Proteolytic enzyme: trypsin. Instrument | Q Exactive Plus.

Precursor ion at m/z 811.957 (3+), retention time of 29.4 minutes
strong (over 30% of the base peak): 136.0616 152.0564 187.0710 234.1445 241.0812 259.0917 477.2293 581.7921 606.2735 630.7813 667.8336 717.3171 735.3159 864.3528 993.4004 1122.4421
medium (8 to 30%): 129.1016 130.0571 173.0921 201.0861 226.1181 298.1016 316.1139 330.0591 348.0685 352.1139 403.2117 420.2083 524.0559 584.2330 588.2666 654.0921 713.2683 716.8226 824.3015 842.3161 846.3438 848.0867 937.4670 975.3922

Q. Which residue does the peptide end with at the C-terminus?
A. K = lysine.

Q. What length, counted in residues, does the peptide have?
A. 22 residues in total.

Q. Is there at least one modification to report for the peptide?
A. Yes, this peptide carries phosphorylation on S5.

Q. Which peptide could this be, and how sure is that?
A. AEQGS[Phospho]EEEGEGEEEEEEGGESK
Confidence in the match: almost certain, 99%

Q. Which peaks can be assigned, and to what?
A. 129.1016 -> y1-H2O, 173.0921 -> a2, 201.0861 -> b2, 234.1445 -> y2, 298.1016 -> EEG-H2O internal, 316.1139 -> EEG internal, 420.2083 -> y4, 477.2293 -> y5, 584.2330 -> b6-H3PO4, 588.2666 -> y6-H2O, 606.2735 -> y6, 713.2683 -> b7-H3PO4, 735.3159 -> y7, 842.3161 -> b8-H3PO4, 846.3438 -> y8-H2O, 864.3528 -> y8, 975.3922 -> y9-H2O, 993.4004 -> y9, 1122.4421 -> y10